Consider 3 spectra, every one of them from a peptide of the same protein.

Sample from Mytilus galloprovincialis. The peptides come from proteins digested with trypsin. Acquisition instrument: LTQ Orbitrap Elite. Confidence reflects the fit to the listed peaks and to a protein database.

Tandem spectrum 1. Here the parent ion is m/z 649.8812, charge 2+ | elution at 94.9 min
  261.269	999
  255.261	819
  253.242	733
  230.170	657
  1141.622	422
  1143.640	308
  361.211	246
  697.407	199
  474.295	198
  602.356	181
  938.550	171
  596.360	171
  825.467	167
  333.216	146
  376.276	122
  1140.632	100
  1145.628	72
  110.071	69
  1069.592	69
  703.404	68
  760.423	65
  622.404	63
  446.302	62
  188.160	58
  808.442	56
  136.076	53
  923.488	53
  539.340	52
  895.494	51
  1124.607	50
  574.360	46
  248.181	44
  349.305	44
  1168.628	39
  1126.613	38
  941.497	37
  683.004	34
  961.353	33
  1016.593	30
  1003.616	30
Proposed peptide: [TMT6plex]-MLQTGYK[TMT6plex], 99%
Fragment annotation: Y immonium at 136.08, intact tag at 230.17, a1 at 333.22, b1 at 361.21, y1 at 376.28, a2 at 446.30, b2 at 474.30, y2 at 539.34, a3 at 574.36, y3 at 596.36, b3 at 602.36, y4 at 697.41, b4 at 703.40, b5 at 760.42, y5-NH3 at 808.44, y5 at 825.47, a6 at 895.49, b6 at 923.49, y6 at 938.55

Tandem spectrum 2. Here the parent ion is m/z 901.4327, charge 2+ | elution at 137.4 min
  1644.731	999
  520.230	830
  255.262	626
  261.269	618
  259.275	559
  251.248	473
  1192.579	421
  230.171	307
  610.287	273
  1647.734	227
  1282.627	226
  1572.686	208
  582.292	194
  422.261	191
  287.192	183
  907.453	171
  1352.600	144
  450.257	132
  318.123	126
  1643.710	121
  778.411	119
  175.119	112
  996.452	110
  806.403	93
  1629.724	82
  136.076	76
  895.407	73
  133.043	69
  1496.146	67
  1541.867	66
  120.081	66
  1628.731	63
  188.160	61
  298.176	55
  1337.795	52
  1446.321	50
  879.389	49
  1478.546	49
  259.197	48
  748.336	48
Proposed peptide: [TMT6plex]-GYC[Carbamidomethyl]PVTFLDGQC[Carbamidomethyl]R, 99%
Fragment annotation: F immonium at 120.08, C(cam) immonium at 133.04, Y immonium at 136.08, y1 at 175.12, intact tag at 230.17, a1 at 259.20, b1 at 287.19, PVT internal at 298.18, y2-NH3 at 318.12, a2 at 422.26, b2 at 450.26, y4 at 520.23, a3 at 582.29, b3 at 610.29, y6 at 748.34, a5 at 778.41, b5 at 806.40, y7 at 895.41, b6 at 907.45, y8 at 996.45, y10 at 1192.58, b9 at 1282.63, y11 at 1352.60

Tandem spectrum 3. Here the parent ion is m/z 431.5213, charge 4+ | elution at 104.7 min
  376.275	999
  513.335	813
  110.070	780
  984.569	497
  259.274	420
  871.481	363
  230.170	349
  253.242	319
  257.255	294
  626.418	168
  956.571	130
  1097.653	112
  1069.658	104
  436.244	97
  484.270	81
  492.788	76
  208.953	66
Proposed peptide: [TMT6plex]-DRLQELIIHK[TMT6plex], 99%
Fragment annotation: H immonium at 110.07, intact tag at 230.17, y1 at 376.28, b5^2 at 436.24, b2-NH3 at 484.27, b6^2 at 492.79, y2 at 513.34, y3 at 626.42, b5 at 871.48, a6 at 956.57, b6 at 984.57, a7 at 1069.66, b7 at 1097.65

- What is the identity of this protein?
  Adenylate/nucleoside-diphosphate kinase (MGAL_10B006334, A0A8B6FU46).

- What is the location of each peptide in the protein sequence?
  DRLQELIIHK (465-474), MLQTGYK (798-804), GYCPVTFLDGQCR (1185-1197).

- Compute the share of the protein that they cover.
  They cover 2% of the protein, 30 of its 1372 residues.